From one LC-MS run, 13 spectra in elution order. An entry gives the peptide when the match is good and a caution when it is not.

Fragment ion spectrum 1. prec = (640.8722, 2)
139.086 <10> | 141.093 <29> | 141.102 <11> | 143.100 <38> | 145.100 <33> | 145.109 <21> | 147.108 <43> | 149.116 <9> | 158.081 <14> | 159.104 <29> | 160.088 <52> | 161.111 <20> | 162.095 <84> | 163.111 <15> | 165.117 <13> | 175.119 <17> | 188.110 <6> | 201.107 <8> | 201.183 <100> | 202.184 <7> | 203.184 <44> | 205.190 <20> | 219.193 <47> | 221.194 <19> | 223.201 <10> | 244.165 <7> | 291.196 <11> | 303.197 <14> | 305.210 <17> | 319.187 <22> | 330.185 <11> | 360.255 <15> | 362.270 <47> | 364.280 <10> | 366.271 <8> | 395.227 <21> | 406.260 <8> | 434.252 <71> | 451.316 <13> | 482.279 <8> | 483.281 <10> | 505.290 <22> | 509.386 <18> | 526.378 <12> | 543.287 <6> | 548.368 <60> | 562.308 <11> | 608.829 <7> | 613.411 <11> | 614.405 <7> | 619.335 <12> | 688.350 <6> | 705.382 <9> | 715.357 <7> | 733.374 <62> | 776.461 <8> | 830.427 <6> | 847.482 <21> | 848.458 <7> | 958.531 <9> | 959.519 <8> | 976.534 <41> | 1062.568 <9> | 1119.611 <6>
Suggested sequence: [+304.2054]-EAGGNPK[+304.2054]
Estimated confidence: 0.99
Peak assignments: 451.316: y1; 548.368: y2; 776.461: y5; 847.482: y6; 434.252: b1; 505.290: b2; 562.308: b3; 619.335: b4; 733.374: b5; 830.427: b6; 715.357: b5-H2O; 406.260: a1; 705.382: a5; 305.210: whole tag

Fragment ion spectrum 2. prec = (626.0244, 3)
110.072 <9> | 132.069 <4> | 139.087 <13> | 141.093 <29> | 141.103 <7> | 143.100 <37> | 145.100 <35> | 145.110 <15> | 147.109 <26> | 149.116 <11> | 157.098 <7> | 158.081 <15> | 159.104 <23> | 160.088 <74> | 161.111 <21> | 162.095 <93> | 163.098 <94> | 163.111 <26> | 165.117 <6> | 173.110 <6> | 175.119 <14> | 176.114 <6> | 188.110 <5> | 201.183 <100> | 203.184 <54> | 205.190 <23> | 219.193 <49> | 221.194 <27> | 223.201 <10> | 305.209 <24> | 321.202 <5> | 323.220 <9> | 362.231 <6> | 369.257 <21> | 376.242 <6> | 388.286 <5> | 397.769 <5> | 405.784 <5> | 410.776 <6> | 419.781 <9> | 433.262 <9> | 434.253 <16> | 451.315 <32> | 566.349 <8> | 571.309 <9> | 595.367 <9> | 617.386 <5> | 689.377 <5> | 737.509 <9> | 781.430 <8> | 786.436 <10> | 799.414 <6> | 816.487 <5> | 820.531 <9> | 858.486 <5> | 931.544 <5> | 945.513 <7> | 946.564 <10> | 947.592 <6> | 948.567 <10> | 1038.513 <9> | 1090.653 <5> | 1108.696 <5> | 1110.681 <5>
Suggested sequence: [+304.2054]-K[+304.2054]TPC[+57.0215]GEGSK[+304.2054]
Estimated confidence: 0.90
Peak assignments: 451.315: y1; 595.367: y3; 781.430: y5; 1038.513: y7; 737.509: b1; 369.257: b1^2; 419.781: b2^2; 410.776: b2-H2O^2; 305.209: whole tag

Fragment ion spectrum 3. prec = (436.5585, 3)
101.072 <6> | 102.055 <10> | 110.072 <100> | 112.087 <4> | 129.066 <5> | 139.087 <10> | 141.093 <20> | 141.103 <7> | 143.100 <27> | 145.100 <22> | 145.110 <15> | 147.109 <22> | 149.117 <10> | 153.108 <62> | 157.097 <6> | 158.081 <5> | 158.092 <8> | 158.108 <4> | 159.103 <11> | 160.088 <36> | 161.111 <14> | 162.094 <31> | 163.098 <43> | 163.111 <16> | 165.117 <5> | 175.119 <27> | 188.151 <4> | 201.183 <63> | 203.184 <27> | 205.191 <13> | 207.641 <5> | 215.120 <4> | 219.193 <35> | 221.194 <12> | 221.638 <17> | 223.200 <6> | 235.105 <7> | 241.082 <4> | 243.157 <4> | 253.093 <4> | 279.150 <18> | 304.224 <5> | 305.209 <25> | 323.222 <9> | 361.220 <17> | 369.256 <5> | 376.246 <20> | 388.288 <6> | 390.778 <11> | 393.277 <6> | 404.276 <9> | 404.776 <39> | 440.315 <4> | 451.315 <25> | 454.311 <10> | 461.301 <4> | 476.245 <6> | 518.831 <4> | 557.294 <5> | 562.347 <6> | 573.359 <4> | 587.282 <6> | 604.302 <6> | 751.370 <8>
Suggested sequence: [+304.2054]-HDFQDSVR
Estimated confidence: 0.99
Peak assignments: 175.119: y1; 361.220: y3; 476.245: y4; 604.302: y5; 751.370: y6; 221.638: b1^2; 557.294: b2; 279.150: b2^2; 158.092: y1-NH3; 587.282: y5-NH3; 101.072: immonium Q; 110.072: immonium H; 112.087: immonium R-NH3; 305.209: whole tag

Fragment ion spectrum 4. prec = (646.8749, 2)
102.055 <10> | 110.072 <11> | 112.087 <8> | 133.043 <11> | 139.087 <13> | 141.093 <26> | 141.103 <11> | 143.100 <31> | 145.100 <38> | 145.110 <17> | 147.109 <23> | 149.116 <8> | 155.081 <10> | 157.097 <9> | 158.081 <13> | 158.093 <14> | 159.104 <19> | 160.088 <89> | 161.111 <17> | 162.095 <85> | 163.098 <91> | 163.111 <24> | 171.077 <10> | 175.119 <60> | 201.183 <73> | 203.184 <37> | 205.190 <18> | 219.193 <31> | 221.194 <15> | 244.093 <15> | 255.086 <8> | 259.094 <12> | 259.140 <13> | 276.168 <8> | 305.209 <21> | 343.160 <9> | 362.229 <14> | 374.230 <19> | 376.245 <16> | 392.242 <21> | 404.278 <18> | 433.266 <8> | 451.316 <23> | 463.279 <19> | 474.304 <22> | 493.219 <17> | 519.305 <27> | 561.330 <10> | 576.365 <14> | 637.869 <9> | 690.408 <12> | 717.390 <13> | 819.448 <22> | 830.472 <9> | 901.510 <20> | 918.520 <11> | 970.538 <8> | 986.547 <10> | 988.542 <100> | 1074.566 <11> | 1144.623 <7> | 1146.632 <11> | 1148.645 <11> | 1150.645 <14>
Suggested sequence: [+304.2054]-SAINEVVTR
Estimated confidence: 0.99
Peak assignments: 175.119: y1; 276.168: y2; 474.304: y4; 717.390: y6; 830.472: y7; 901.510: y8; 392.242: b1; 463.279: b2; 576.365: b3; 690.408: b4; 819.448: b5; 918.520: b6; 158.093: y1-NH3; 259.140: y2-NH3; 637.869: p-H2O^2; 102.055: immonium E; 112.087: immonium R-NH3

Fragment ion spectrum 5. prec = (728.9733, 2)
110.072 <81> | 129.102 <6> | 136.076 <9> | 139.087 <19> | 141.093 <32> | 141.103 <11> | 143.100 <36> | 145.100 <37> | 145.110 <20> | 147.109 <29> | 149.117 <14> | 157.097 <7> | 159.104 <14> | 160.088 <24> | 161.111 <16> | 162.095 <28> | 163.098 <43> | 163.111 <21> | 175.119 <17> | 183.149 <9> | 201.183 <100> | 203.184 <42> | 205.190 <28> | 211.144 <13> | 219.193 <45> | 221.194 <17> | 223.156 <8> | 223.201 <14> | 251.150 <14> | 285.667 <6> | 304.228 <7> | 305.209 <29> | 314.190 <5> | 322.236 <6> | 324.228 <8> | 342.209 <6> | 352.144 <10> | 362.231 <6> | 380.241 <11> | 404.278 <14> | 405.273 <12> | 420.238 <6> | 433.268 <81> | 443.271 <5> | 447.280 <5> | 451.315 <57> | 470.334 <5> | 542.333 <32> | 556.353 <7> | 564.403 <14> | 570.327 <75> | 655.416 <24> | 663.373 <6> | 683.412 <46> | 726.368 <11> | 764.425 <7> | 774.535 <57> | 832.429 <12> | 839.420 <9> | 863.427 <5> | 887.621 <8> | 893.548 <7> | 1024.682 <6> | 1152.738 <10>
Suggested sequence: [+304.2054]-QHLPLIK[+304.2054]
Estimated confidence: 0.95
Peak assignments: 451.315: y1; 564.403: y2; 774.535: y4; 887.621: y5; 1024.682: y6; 433.268: b1; 570.327: b2; 683.412: b3; 893.548: b5; 447.280: b5^2; 405.273: a1; 542.333: a2; 655.416: a3; 324.228: internal LPL; 110.072: immonium H

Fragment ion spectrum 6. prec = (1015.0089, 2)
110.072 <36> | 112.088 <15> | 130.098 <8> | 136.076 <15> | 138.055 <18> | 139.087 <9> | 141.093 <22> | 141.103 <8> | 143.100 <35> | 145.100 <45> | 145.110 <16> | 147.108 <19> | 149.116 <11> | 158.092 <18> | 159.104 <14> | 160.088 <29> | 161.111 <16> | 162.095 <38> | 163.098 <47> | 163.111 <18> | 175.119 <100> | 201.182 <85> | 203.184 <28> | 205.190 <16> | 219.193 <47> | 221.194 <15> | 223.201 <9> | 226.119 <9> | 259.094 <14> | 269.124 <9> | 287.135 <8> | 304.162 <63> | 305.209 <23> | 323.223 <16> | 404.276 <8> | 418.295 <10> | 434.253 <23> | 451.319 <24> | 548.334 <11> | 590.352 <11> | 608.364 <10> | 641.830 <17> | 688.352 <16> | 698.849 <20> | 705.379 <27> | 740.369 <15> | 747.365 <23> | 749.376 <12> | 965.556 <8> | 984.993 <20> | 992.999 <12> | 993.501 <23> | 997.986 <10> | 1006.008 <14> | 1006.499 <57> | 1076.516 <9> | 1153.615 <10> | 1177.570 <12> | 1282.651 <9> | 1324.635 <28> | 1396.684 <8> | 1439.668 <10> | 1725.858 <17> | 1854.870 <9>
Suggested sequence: [+304.2054]-ERDFTSLENTVEER
Estimated confidence: 0.99
Peak assignments: 175.119: y1; 304.162: y2; 747.365: y6; 1076.516: y9; 1177.570: y10; 1324.635: y11; 1439.668: y12; 434.253: b1; 590.352: b2; 705.379: b3; 1153.615: b7; 1282.651: b8; 641.830: b8^2; 1396.684: b9; 698.849: b9^2; 749.376: b10^2; 1725.858: b12; 1854.870: b13; 158.092: y1-NH3; 287.135: y2-NH3; 688.352: b3-NH3; 740.369: b10-H2O^2; 1006.008: p-H2O^2; 1006.499: p-NH3^2; 112.088: immonium R-NH3; 305.209: whole tag

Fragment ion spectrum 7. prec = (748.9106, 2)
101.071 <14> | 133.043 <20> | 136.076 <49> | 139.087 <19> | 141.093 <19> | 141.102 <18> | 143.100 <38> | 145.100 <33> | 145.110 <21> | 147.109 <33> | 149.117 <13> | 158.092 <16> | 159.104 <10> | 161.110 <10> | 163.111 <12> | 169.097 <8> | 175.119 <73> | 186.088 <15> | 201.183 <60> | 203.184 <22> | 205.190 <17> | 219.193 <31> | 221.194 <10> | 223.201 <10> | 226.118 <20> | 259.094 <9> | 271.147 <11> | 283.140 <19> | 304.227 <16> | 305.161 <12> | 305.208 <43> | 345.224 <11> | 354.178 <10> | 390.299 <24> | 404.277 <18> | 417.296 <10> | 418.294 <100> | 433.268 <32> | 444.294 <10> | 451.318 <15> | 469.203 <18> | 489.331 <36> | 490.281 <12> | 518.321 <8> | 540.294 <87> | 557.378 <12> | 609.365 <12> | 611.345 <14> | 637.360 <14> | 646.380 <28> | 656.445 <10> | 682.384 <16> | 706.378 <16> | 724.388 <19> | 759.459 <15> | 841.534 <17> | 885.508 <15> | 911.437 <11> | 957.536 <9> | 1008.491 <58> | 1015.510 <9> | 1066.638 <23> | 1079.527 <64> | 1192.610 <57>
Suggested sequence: [+304.2054]-IAPANADFAFR
Estimated confidence: 0.99
Peak assignments: 175.119: y1; 540.294: y4; 911.437: y8; 1008.491: y9; 1079.527: y10; 418.294: b1; 489.331: b2; 957.536: b7; 158.092: y1-NH3; 305.161: y2-NH3; 390.299: a1; 283.140: internal PAN; 354.178: internal APAN; 469.203: internal PANAD
Another precursor seems to contribute: [+304.2054]-QGFSYQC[+57.0215]PQGQVIVAVR (3+), giving 345.224: y3; 444.294: y4; 557.378: y5; 637.360: b3; 656.445: y6; 724.388: b4; 1015.510: b6; 1066.638: y10

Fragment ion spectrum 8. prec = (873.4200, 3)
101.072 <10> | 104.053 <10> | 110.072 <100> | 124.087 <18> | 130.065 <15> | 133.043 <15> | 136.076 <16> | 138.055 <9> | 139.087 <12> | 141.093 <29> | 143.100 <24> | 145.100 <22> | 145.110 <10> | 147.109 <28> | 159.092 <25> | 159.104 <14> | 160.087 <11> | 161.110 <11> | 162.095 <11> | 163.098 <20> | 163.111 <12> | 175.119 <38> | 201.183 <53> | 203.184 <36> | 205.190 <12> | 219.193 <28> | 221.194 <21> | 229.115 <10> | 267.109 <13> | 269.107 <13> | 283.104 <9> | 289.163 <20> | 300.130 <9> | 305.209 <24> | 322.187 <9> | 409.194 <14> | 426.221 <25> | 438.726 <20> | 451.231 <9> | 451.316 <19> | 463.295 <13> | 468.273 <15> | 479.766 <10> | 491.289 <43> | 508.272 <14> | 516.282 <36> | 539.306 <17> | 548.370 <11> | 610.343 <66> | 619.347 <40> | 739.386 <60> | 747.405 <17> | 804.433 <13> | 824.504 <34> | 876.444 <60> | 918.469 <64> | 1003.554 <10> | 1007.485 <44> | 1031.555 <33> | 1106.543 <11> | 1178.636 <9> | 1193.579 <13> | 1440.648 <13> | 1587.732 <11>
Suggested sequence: [+304.2054]-WQQGNIFSC[+57.0215]SVMHEALHNR
Estimated confidence: 0.99
Peak assignments: 175.119: y1; 289.163: y2; 426.221: y3; 539.306: y4; 610.343: y5; 739.386: y6; 876.444: y7; 438.726: y7^2; 1007.485: y8; 1106.543: y9; 1193.579: y10; 1440.648: y12; 1587.732: y13; 491.289: b1; 619.347: b2; 747.405: b3; 804.433: b4; 918.469: b5; 1031.555: b6; 1178.636: b7; 409.194: y3-NH3; 463.295: a1; 267.109: internal HE; 269.107: internal MH; 300.130: internal QGN; 322.187: internal ALH; 451.231: internal HEAL; 101.072: immonium Q; 104.053: immonium M; 110.072: immonium H; 133.043: immonium C(cam); 159.092: immonium W

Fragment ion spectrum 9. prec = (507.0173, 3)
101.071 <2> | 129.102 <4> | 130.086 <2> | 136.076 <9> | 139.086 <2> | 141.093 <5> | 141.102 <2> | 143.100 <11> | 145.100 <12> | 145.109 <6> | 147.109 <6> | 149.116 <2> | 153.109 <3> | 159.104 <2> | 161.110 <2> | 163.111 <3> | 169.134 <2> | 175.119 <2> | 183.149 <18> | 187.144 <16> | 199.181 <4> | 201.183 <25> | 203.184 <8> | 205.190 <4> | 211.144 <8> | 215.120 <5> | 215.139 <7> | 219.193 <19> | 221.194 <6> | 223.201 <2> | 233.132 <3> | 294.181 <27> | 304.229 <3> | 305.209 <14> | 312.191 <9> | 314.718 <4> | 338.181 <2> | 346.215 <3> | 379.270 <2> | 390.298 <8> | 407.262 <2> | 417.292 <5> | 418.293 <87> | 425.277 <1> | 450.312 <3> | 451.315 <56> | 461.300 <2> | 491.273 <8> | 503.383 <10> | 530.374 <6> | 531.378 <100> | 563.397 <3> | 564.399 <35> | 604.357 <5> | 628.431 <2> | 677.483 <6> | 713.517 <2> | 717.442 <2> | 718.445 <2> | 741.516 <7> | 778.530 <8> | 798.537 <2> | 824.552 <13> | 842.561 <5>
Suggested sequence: [+304.2054]-LIPITIIK[+304.2054]
Estimated confidence: 0.99
Peak assignments: 451.315: y1; 564.399: y2; 677.483: y3; 778.530: y4; 418.293: b1; 531.378: b2; 628.431: b3; 741.516: b4; 842.561: b5; 824.552: b5-H2O; 390.298: a1; 503.383: a2; 713.517: a4; 183.149: internal IP-CO; 187.144: internal IT-CO; 211.144: internal IP; 215.139: internal IT; 294.181: internal PIT-H2O; 312.191: internal PIT; 425.277: internal IPIT; 305.209: whole tag

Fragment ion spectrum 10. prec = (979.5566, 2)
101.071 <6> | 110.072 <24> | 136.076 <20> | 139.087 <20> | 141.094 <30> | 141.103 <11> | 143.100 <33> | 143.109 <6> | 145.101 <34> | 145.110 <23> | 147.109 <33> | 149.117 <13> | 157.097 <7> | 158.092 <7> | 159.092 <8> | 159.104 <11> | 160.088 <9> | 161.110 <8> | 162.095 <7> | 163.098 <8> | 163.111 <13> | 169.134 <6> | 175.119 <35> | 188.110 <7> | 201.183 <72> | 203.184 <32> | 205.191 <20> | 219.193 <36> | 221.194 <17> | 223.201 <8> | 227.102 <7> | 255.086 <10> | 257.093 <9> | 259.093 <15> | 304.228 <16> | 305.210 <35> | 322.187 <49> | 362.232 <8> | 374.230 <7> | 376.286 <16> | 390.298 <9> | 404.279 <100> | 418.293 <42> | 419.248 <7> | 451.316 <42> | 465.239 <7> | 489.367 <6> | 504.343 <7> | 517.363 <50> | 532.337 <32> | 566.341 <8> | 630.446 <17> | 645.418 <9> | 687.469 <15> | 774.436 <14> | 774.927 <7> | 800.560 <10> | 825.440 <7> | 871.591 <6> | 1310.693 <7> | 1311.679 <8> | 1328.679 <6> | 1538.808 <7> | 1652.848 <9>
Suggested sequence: [+304.2054]-VIIGLAFDC[+57.0215]VDK[+304.2054]
Estimated confidence: 0.99
Peak assignments: 451.316: y1; 566.341: y2; 825.440: y4; 1328.679: y9; 404.279: b1; 517.363: b2; 630.446: b3; 687.469: b4; 800.560: b5; 871.591: b6; 376.286: a1; 489.367: a2; 305.210: whole tag

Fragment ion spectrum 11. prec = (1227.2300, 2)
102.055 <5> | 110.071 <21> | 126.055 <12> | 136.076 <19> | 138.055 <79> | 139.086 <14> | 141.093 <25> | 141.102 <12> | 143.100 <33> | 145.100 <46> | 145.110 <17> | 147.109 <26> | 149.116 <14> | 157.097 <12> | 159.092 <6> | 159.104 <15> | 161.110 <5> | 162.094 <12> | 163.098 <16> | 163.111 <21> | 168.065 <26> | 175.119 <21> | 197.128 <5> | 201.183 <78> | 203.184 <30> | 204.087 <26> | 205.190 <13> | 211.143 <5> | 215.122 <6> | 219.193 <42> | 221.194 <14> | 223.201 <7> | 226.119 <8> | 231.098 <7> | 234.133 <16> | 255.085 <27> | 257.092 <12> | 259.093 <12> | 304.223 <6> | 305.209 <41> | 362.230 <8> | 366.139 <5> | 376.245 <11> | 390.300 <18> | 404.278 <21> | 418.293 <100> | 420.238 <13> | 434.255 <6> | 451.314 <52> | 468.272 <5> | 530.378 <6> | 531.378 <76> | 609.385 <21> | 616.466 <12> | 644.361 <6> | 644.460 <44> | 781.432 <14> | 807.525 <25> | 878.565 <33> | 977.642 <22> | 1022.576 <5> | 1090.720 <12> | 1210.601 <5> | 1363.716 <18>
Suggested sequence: [+304.2054]-LLIYAVLPTGDVIGDSAK[+304.2054]
Estimated confidence: 0.99
Peak assignments: 451.314: y1; 609.385: y3; 781.432: y5; 1363.716: y11; 418.293: b1; 531.378: b2; 644.460: b3; 807.525: b4; 878.565: b5; 977.642: b6; 1090.720: b7; 390.300: a1; 616.466: a3; 136.076: immonium Y; 305.209: whole tag

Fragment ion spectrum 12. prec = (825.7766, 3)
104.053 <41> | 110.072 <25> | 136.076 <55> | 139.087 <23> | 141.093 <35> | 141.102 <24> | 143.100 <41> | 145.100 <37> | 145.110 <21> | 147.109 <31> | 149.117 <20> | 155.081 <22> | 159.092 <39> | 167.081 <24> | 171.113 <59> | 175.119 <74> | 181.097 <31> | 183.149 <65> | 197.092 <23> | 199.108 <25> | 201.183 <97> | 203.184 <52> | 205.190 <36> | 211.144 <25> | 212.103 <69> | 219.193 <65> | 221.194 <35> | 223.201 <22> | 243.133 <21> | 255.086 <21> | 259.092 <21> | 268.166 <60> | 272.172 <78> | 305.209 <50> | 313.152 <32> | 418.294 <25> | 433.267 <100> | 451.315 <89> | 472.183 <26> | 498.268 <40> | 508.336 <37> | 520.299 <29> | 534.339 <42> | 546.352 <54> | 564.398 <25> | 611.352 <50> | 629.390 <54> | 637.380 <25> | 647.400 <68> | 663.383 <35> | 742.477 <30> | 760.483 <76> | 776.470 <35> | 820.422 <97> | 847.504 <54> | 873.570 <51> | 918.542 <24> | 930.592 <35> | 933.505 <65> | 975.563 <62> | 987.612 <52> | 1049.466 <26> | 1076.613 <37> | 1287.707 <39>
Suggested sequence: [+304.2054]-SAGWNIPIGLLYC[+57.0215]DLPEPR
Estimated confidence: 0.90
Peak assignments: 175.119: y1; 272.172: y2; 498.268: y4; 611.352: y5; 1049.466: y8; 520.299: b3; 820.422: b5; 933.505: b6; 136.076: immonium Y; 159.092: immonium W
Another precursor seems to contribute: [+304.2054]-QLTLLGGPTPNTGAALEFVLR (3+), giving 534.339: y4; 546.352: b2; 647.400: b3; 663.383: y5; 760.483: b4; 776.470: y6; 847.504: y7; 873.570: b5; 918.542: y8; 930.592: b6; 975.563: y9; 987.612: b7; 1076.613: y10; 1287.707: y12

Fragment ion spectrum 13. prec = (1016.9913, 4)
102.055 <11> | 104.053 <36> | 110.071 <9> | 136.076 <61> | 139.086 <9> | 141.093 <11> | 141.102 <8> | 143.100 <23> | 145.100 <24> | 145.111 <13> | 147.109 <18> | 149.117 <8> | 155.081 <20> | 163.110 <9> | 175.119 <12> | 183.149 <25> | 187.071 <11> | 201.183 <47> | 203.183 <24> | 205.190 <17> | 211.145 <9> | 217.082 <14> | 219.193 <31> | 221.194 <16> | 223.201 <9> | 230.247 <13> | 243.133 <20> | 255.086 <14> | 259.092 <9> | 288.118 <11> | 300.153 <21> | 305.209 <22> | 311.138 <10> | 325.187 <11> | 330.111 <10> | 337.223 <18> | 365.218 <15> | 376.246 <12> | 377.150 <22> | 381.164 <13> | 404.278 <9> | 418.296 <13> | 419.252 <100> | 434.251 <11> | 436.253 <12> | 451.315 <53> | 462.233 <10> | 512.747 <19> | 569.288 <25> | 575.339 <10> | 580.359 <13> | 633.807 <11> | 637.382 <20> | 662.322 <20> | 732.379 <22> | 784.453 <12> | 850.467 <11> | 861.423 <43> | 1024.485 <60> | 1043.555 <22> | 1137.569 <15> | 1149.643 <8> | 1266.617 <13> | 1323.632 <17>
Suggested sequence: [+304.2054]-NPTDEYLDAMMNEAPGPINFTM[+15.9949]FLTM[+15.9949]FGEK[+304.2054]
Estimated confidence: 0.25
Other contenders: [+304.2054]-NPTDEYLDAMM[+15.9949]NEAPGPINFTMFLTM[+15.9949]FGEK[+304.2054] (0.25); [+304.2054]-NPTDEYLDAM[+15.9949]MNEAPGPINFTMFLTM[+15.9949]FGEK[+304.2054] (0.20); [+304.2054]-NPTDEYLDAMM[+15.9949]NEAPGPINFTM[+15.9949]FLTMFGEK[+304.2054] (0.10)
Peak assignments (best match): 451.315: y1; 580.359: y2; 637.382: y3; 784.453: y4; 419.252: b1; 732.379: b4; 861.423: b5; 1024.485: b6; 1137.569: b7; 1323.632: b9; 300.153: internal LDA; 325.187: internal PIN; 365.218: internal PGPI; 102.055: immonium E; 104.053: immonium M; 136.076: immonium Y; 305.209: whole tag

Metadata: Sample source (organism): Homo sapiens. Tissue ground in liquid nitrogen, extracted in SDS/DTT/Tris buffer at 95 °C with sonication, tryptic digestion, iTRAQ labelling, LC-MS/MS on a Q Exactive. The sample: material: uterosacral ligament connective tissue. The proteins underwent trypsin digestion. Recorded on Q Exactive.